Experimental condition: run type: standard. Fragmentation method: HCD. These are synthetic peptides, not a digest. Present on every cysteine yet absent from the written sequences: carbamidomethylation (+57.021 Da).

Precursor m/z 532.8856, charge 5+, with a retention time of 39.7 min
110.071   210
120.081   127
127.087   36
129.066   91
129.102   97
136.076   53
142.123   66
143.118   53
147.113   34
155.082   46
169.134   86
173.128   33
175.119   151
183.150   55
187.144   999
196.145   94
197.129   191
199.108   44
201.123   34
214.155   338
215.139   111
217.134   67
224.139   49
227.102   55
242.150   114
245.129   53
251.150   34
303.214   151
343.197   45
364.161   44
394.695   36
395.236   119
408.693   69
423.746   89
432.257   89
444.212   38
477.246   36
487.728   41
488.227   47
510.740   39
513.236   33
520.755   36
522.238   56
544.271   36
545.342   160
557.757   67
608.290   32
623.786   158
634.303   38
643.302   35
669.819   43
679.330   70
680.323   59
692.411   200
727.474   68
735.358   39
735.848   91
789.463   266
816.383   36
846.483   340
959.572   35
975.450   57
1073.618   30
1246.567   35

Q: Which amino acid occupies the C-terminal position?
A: R = arginine.

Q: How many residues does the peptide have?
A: 24 residues in total.

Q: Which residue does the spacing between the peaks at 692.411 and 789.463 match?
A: Delta = 97.052; match: proline (P) (residue mass 97.053).

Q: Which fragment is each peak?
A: 110.071 = imm H, 120.081 = imm F, 127.087 = internal-GP-CO, 155.082 = internal-GP, 175.119 = y1, 187.144 = a2, 197.129 = b2-H2O, 199.108 = internal-PE-CO, 214.155 = internal-IQ-CO, 215.139 = b2, 217.134 = internal-PF-CO, 227.102 = internal-PE, 242.150 = internal-IQ, 245.129 = internal-PF, 251.150 = internal-HL, 303.214 = y2, 343.197 = b3, 364.161 = internal-PEH, 395.236 = y6 2+, 423.746 = y7 2+, 432.257 = y3, 477.246 = b13 3+, 545.342 = y4, 608.290 = internal-PEHLM, 692.411 = y5, 789.463 = y6, 846.483 = y7, 959.572 = y8, 1073.618 = y9

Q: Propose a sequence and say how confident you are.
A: TIQIPEHLMAHASSANIGPFLEKR
Estimated confidence: 99%
Other possibilities: none

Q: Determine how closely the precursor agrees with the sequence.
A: The theoretical m/z is 532.8854, which gives an error of +0.4 ppm.

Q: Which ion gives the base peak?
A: That peak, m/z 187.144, is a2: the first 2 residues (TI), charge 1+, minus CO.

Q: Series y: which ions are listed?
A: y1, y2, y3, y4, y5, y6, y7, y8 and y9.

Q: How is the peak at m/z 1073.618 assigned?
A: The ion observed at m/z 1073.618 is y9. It represents the last 9 residues (NIGPFLEKR), charge 1+.